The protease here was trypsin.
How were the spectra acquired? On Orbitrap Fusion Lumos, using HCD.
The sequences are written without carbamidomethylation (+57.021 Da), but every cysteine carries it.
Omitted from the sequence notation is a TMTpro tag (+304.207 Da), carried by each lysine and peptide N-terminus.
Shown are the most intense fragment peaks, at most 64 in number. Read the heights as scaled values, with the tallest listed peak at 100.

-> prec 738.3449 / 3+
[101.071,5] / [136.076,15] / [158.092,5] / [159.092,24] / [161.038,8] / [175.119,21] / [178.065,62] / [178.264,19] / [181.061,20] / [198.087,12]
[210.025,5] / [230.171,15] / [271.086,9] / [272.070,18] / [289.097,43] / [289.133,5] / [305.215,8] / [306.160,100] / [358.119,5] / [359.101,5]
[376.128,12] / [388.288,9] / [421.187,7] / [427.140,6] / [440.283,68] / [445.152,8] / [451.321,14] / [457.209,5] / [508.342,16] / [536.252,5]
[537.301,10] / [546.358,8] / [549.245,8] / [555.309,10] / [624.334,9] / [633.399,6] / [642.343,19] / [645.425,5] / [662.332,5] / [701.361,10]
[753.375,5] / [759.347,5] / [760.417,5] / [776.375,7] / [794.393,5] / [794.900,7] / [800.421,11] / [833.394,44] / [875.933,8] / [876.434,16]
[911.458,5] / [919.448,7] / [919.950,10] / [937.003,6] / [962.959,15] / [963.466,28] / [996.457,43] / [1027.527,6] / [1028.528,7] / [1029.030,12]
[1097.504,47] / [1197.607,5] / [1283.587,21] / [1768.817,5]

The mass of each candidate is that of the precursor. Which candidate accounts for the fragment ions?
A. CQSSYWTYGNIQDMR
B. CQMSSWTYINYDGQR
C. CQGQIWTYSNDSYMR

A, sequence CQSSYWTYGNIQDMR.

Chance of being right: 99%
Ion assignments: 101.07 -> Q immonium; 136.08 -> Y immonium; 158.09 -> y1-NH3; 159.09 -> W immonium; 175.12 -> y1; 289.13 -> y2-NH3; 305.22 -> intact tag; 306.16 -> y2; 421.19 -> y3; 549.25 -> y4; 662.33 -> y5; 759.35 -> y6-NH3; 776.38 -> y6; 833.39 -> y7; 996.46 -> y8; 1097.50 -> y9; 1283.59 -> y10